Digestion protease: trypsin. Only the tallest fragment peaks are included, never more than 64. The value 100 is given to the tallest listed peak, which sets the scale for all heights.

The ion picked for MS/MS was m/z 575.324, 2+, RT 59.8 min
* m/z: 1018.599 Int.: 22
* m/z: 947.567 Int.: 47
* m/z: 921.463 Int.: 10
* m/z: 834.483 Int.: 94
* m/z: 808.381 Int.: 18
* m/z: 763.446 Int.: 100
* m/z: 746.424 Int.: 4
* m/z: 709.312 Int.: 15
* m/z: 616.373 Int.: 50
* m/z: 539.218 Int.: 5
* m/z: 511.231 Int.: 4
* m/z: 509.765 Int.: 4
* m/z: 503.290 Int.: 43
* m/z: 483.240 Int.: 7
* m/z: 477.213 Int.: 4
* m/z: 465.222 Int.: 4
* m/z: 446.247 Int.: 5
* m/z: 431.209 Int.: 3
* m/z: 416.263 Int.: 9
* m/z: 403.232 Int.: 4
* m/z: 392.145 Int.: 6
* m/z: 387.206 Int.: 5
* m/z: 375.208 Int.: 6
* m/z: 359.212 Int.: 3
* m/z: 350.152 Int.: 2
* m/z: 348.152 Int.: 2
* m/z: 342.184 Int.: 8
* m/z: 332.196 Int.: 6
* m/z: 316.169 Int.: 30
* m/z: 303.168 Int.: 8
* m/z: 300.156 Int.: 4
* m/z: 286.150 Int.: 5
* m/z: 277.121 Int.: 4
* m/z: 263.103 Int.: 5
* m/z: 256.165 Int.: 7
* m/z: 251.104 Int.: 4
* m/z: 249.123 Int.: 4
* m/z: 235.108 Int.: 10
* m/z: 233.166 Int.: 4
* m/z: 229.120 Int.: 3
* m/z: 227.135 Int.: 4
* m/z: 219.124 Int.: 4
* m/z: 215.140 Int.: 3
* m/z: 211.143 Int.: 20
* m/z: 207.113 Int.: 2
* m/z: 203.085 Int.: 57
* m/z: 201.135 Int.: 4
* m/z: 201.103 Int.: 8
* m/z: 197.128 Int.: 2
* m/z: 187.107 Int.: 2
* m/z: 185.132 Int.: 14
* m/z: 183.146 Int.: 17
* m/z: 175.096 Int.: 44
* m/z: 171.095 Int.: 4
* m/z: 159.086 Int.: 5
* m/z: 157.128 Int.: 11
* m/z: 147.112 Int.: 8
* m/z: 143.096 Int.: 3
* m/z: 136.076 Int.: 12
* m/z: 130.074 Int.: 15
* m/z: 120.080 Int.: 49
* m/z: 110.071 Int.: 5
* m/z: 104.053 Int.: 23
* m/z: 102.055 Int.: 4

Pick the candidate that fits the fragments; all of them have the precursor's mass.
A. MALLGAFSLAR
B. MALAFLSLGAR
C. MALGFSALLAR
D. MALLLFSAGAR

Option B. Matching b and y ions: 5 for A, 10 for B, 5 for C and 5 for D.

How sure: near certain, 99%
Explained peaks: 104.053 (immonium M), 120.080 (immonium F), 203.085 (b2+), 256.165 (int(ALA)), 286.150 (y3-NH3+), 316.169 (b3+), 332.196 (int(LAF)), 359.212 (a4+), 387.206 (b4+), 403.232 (int(ALAF)), 416.263 (y4+), 503.290 (y5+), 616.373 (y6+), 746.424 (y7-NH3+), 763.446 (y7+), 834.483 (y8+), 947.567 (y9+), 1018.599 (y10+)